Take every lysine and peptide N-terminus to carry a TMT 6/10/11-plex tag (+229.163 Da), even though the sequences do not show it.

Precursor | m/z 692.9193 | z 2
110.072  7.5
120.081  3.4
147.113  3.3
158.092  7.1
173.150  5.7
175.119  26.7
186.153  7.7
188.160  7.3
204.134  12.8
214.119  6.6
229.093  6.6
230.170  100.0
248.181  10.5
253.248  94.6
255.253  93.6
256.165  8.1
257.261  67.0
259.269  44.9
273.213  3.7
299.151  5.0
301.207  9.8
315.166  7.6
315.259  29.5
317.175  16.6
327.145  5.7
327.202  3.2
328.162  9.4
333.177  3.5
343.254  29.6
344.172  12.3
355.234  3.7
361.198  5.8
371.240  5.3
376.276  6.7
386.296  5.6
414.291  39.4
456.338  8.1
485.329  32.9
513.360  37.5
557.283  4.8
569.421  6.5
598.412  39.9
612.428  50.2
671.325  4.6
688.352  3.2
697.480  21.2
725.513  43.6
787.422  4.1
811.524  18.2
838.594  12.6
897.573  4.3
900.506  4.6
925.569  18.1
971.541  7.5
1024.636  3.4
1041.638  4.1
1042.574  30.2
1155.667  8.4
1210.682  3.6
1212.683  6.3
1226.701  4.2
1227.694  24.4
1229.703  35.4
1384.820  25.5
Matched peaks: 158.092 y1-NH3, 175.119 y1, 230.170 whole tag, 256.165 int AAL, 315.259 a1, 327.202 int LVN, 328.162 int VNN, 343.254 b1, 344.172 y2-NH3, 355.234 int AALV, 361.198 y2, 386.296 a2, 414.291 b2, 485.329 b3, 557.283 y4-NH3, 598.412 b4, 671.325 y5-NH3, 688.352 y5, 697.480 b5, 787.422 y6, 811.524 b6, 897.573 a7, 900.506 y7, 925.569 b7, 971.541 y8, 1024.636 b8, 1042.574 y9, 1384.820 p
ID: IAALVNNVWR 99%
Modifications: only the fixed ones; Calculated mass: 1383.8190 Da; Precursor mass error: +3.7 ppm; Intensity explained: 43%; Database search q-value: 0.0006; Neutral mass: 1383.824 Da; Order taken from the database: none

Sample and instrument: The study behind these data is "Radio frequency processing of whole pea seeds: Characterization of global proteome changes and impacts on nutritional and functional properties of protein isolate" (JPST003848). Biological source: Lathyrus oleraceus subsp. oleraceus. Recorded for this sample: material: seed protein isolate. The peptides come from proteins digested with trypsin. Mass spectrometer: Q Exactive.